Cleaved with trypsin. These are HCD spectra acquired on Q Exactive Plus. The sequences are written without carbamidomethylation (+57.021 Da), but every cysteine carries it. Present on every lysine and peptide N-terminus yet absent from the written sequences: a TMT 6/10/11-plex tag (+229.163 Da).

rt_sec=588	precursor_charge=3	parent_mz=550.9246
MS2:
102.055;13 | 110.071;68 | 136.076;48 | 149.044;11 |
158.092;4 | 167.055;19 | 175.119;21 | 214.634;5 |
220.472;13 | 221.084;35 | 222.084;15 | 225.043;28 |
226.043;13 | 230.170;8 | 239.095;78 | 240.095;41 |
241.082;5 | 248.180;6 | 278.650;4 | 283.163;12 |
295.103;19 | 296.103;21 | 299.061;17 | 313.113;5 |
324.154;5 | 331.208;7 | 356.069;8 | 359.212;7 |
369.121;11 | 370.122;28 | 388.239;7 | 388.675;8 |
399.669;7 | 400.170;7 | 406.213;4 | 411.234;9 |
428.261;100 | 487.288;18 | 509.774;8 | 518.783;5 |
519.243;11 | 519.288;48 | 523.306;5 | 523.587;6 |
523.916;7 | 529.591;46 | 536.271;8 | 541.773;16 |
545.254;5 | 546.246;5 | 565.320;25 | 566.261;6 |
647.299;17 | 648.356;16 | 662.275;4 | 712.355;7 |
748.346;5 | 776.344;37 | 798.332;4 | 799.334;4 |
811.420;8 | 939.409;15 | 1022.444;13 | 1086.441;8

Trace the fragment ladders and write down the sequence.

The neutral mass is 1649.752 Da for the 3+ precursor at m/z 550.9246.

y-ion series, C-terminus onward, starting at 19.018 (water plus a proton):
y1 175.119: +156.101 = R
y? 331.208: +156.089 = a gap that fits R, or G + V (order open)
y? 428.261: +97.053 = P
y? 565.320: +137.059 = H
y? 712.355: +147.035 = M(+15.99)
Final y -> MH+: 938.40 = residues left unassigned

b series | from N-terminus | start H+ (1.007):
b1 359.212: +358.205 = E with the terminal +229.16
b2 519.243: +160.031 = C(+57.02)
b3 647.299: +128.056 = Q
b4 776.344: +129.045 = E
b5 939.409: +163.065 = Y
b6 1086.441: +147.032 = M(+15.99)

Reading, N- to C-terminus: ECQEYM[Oxidation]HP[156.089]R (unresolved stretches are given as masses).

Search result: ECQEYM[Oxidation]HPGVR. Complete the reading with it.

156.089: GV, 156.090 by calculation
Calculated mass 1649.749 Da; observed 1649.752 Da.

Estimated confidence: confident
Peak annotations:
* 102.055 = E immonium
* 110.071 = H immonium
* 136.076 = Y immonium
* 158.092 = y1-NH3
* 175.119 = y1
* 214.634 = y4 2+
* 230.170 = tag ion
* 283.163 = y5 2+
* 331.208 = y3
* 359.212 = b1
* 411.234 = y4-NH3
* 428.261 = y4
* 519.243 = b2
* 529.591 = precursor-CH4SO 3+
* 565.320 = y5
* 647.299 = b3
* 648.356 = y6-CH4SO
* 712.355 = y6
* 748.346 = a4
* 776.344 = b4
* 811.420 = y7-CH4SO
* 939.409 = b5
* 1022.444 = b6-CH4SO
* 1086.441 = b6